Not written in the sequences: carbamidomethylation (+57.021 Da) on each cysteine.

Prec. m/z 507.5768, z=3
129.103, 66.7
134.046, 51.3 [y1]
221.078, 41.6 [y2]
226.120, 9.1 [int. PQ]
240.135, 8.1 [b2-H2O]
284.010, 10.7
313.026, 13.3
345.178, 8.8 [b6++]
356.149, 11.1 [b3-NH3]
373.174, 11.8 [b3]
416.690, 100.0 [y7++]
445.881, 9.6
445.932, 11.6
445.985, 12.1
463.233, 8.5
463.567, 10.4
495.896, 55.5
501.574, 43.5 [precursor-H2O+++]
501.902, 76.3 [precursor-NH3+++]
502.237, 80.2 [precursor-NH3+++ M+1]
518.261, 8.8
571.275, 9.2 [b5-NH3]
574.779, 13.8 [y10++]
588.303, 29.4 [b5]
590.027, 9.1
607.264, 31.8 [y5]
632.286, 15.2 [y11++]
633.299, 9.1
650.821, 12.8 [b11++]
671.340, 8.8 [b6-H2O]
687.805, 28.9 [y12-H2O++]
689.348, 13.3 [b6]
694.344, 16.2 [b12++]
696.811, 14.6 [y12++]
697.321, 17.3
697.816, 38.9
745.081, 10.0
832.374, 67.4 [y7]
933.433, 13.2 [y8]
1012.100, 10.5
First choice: KEDSKTPQKEESD
Match probability: 99%
Modified residues: none
Elemental formula: C61H101N17O28
Mass error: +5.5 ppm
Backbone bonds with an ion: 8 of 12
Source protein: Abasic site processing protein HMCES (HMCES, Q96FZ2)
Residues: 298-310
Organism: Homo sapiens
Measured neutral mass: 1519.709 Da
Stretches of unproven order: S4-K5, P7-Q8, K9-E11

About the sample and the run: The origin of the sample is Homo sapiens. Fragmentation mode: HCD.